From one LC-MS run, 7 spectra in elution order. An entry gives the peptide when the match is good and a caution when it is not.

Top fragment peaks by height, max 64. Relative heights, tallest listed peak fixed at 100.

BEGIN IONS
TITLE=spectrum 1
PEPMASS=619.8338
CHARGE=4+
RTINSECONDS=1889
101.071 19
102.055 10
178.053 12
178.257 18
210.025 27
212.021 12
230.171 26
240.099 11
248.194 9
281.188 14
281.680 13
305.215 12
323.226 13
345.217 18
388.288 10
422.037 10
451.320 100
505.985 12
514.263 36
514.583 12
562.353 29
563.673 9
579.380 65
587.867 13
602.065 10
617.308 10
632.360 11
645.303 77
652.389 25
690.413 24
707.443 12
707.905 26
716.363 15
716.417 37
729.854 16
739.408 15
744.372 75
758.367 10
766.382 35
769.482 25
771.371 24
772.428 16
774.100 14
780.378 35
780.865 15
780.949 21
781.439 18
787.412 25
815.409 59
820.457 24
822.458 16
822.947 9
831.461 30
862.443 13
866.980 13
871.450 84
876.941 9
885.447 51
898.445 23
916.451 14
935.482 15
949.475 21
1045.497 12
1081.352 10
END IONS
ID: IRDEMVATEQERTPLQQK[TMTpro] [very strong]
Assigned peaks: {"451.320": "y1", "645.303": "b5", "744.372": "b6", "579.380": "y2", "815.409": "b7", "885.447": "b15(2+)", "716.417": "y9(2+)", "514.263": "b4", "780.378": "b13(2+)", "831.461": "y11(2+)", "562.353": "y2-17", "707.905": "y9-17(2+)", "652.389": "y8(2+)", "787.412": "a7", "690.413": "y3-17", "771.371": "b13-18(2+)", "898.445": "b8-18", "949.475": "b16(2+)", "101.071": "imm Q", "729.854": "b12(2+)", "772.428": "y10-17(2+)", "822.458": "y11-18(2+)", "916.451": "b8", "281.680": "y2-17(2+)", "587.867": "y7(2+)", "866.980": "y12(2+)", "305.215": "tag ion", "707.443": "y3", "1045.497": "b9", "617.308": "a5", "102.055": "imm E", "876.941": "b15-17(2+)", "822.947": "y11-17(2+)"}

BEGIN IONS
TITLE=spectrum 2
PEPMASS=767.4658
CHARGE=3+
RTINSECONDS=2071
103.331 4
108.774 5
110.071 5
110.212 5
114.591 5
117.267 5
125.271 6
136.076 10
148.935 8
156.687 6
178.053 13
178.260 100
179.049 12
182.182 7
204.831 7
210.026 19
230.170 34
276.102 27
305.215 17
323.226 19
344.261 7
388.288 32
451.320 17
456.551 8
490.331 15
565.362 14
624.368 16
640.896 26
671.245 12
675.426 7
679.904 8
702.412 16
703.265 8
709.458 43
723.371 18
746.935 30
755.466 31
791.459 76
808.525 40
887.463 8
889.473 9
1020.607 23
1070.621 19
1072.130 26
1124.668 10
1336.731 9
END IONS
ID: LYK[TMTpro]VPDGK[TMTpro]PENK[TMTpro] [very strong]
Assigned peaks: {"791.459": "y4", "709.458": "b3", "808.525": "b4", "755.466": "b8(2+)", "746.935": "y8(2+)", "640.896": "y6(2+)", "1020.607": "b6", "305.215": "tag ion", "451.320": "y1", "702.412": "internal PDGK[TMTpro]", "565.362": "y2", "136.076": "imm Y"}

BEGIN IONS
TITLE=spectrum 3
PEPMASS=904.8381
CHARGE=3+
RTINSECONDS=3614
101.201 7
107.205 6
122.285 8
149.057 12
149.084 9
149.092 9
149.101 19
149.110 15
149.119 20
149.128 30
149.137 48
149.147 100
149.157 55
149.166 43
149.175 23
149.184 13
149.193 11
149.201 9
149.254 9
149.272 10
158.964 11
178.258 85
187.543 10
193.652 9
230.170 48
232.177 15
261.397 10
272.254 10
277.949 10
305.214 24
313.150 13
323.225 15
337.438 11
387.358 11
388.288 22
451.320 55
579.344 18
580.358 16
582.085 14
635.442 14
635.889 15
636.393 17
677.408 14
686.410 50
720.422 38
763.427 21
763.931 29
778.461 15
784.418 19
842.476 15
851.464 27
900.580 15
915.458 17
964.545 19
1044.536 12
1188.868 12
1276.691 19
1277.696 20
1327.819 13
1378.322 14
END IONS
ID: [TMTpro]-YK[TMTpro]EQLTPSQLMGM[Oxidation]EK[TMTpro] with an M+1 precursor [very strong]
Assigned peaks: {"451.320": "y1", "686.410": "b6(2+)", "720.422": "y4-64", "851.464": "y5-64", "305.214": "tag ion", "1277.696": "y9-64 iso1", "964.545": "b11(2+)", "1276.691": "y9-64", "784.418": "y4", "579.344": "b4(2+)", "636.393": "b5(2+) iso1", "915.458": "y5", "580.358": "y2", "842.476": "b9(2+)", "778.461": "b8(2+)", "635.889": "b5(2+)", "900.580": "b2", "677.408": "b6-18(2+)", "313.150": "internal PSQ"}

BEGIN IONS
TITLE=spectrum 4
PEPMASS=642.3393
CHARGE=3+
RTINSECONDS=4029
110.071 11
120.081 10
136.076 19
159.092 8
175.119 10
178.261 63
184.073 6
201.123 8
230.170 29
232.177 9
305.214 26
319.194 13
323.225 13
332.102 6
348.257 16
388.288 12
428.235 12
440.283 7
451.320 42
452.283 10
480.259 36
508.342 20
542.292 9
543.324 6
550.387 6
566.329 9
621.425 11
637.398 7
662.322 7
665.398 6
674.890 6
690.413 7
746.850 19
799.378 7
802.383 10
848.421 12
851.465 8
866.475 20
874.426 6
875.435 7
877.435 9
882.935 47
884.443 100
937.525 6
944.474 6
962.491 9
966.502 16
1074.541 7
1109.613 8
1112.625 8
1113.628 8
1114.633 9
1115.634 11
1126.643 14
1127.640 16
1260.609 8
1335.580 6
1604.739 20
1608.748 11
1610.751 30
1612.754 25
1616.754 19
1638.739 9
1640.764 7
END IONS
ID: [TMTpro]-FNVWDTAGQEK[TMTpro], carrying a sodium ion in place of a proton (+21.982 Da) at an undetermined site [weak]
Assigned peaks: {"451.320": "y1", "305.214": "tag ion", "452.283": "b1", "120.081": "imm F", "566.329": "b2", "851.465": "b4", "1260.609": "y8", "159.092": "imm W", "1074.541": "y7", "690.413": "y3-18", "637.398": "a3", "937.525": "y6", "665.398": "b3"}

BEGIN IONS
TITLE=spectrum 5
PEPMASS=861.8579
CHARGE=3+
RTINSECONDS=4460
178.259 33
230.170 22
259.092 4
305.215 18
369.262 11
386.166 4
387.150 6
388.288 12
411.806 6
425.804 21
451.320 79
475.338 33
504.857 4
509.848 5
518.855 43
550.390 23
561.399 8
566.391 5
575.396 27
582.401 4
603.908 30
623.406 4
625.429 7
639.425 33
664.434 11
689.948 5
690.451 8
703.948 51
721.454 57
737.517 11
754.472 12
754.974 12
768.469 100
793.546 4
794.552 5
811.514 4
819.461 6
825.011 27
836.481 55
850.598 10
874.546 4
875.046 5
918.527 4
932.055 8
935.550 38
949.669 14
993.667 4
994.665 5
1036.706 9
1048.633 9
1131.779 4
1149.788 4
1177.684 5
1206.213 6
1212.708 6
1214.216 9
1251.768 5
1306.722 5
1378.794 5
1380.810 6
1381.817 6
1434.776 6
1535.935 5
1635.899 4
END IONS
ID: [TMTpro]-K[TMTpro]LVSIGAEEIVDGNVK[TMTpro] [very strong]
Assigned peaks: {"768.469": "b9(2+)", "451.320": "y1", "721.454": "y4", "836.481": "y5", "703.948": "b8(2+)", "518.855": "b4(2+)", "935.550": "y6", "475.338": "b3(2+)", "639.425": "b7(2+)", "603.908": "b6(2+)", "825.011": "b10(2+)", "575.396": "b5(2+)", "550.390": "y2", "425.804": "b2(2+)", "305.215": "tag ion", "949.669": "b3", "664.434": "y3", "737.517": "b1", "369.262": "b1(2+)", "850.598": "b2", "1048.633": "y7", "1036.706": "b4", "932.055": "b12(2+)", "819.461": "y5-17", "387.150": "internal GAEE", "1434.776": "y11", "509.848": "b4-18(2+)", "566.391": "b5-18(2+)", "1535.935": "b9", "1306.722": "y9", "875.046": "b11(2+) iso1", "1177.684": "y8", "1149.788": "b5", "259.092": "internal EE", "918.527": "y6-17", "874.546": "b11(2+)", "1131.779": "b5-18", "386.166": "internal VDGN"}

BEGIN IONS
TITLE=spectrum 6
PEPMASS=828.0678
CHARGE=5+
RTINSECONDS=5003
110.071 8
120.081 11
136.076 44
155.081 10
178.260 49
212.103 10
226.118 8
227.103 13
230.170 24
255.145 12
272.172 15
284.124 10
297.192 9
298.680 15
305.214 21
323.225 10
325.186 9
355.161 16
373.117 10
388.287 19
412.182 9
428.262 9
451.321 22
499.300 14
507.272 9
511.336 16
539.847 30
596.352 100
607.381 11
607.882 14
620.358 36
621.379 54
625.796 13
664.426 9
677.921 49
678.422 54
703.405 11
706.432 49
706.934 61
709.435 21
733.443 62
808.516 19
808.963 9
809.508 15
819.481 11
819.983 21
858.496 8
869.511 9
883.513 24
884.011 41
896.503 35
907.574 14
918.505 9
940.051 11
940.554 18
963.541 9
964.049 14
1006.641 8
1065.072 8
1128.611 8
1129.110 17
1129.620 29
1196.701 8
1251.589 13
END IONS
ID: [TMTpro]-ANVK[TMTpro]GYLGPEQLPDC[Carbamidomethyl]LK[TMTpro]GC[Carbamidomethyl]DVVVIPAGVPR with an M+2 precursor [very strong]
Assigned peaks: {"596.352": "y6", "706.934": "b8(2+) iso1", "621.379": "b6(2+)", "678.422": "b7(2+) iso1", "706.432": "b8(2+)", "677.921": "b7(2+)", "136.076": "imm Y", "884.011": "b11(2+) iso1", "539.847": "b5(2+)", "1129.620": "y18(2+) iso2", "883.513": "b11(2+)", "305.214": "tag ion", "819.983": "b10(2+) iso1", "709.435": "y7", "940.554": "b12(2+) iso1", "1129.110": "y18(2+) iso1", "355.161": "internal PEQ", "511.336": "b4(2+)", "272.172": "y2", "298.680": "y6(2+)", "907.574": "y9", "499.300": "y5", "255.145": "y2-17", "940.051": "b12(2+)", "819.481": "b10(2+)", "284.124": "internal GPE", "373.117": "internal PDC[Carbamidomethyl]", "412.182": "internal GPEQ", "918.505": "internal PDC[Carbamidomethyl]LK[TMTpro]", "325.186": "internal PAGV", "428.262": "y4", "1006.641": "y10", "226.118": "internal PAG", "1128.611": "y18(2+)"}

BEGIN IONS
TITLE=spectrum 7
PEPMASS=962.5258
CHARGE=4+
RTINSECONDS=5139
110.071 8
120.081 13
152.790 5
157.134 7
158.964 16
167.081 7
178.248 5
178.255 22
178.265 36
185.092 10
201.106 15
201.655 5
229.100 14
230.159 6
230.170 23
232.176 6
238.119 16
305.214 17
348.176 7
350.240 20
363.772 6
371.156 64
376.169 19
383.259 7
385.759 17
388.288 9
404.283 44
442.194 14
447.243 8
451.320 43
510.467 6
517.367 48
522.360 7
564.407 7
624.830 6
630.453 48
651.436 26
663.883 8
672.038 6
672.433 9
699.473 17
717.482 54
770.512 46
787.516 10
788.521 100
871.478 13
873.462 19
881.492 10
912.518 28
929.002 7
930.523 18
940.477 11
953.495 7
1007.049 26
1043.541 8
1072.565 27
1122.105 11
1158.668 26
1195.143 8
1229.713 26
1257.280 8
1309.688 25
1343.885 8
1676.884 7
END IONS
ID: [TMTpro]-VIISAPSADAPMFVMGVNHEK[TMTpro]YDN[Deamidated]SLK[TMTpro] [strong]; alternatively [TMTpro]-VIISAPSADAPMFVMGVN[Deamidated]HEK[TMTpro]YDNSLK[TMTpro] [very weak]
Assigned peaks for the leading candidate: {"788.521": "b5", "371.156": "internal PSAD", "717.482": "b4", "517.367": "b2", "630.453": "b3", "770.512": "b5-18", "404.283": "b1", "451.320": "y1", "1072.565": "y13(2+)", "651.436": "y3", "1158.668": "b9", "1007.049": "y12(2+)", "1229.713": "b10", "1309.688": "y17(2+)", "873.462": "y17(3+)", "376.169": "internal PMF", "699.473": "b4-18", "305.214": "tag ion", "201.106": "internal PM-28", "229.100": "internal PM", "442.194": "internal PSADA", "120.081": "imm F", "1122.105": "y14(2+)", "185.092": "internal PS", "881.492": "y5", "110.071": "imm H", "167.081": "internal PS-18", "929.002": "y10(2+)", "564.407": "y2"}

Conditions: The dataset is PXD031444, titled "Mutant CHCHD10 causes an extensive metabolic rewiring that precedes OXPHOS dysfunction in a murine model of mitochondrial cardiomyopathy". The analysed material came from Mus musculus. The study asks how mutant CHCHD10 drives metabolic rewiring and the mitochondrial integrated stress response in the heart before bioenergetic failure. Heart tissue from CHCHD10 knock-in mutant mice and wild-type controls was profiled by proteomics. Sample details: material: heart. Proteolytic enzyme: trypsin. The spectra come from Orbitrap Fusion Lumos, and fragmentation was by HCD.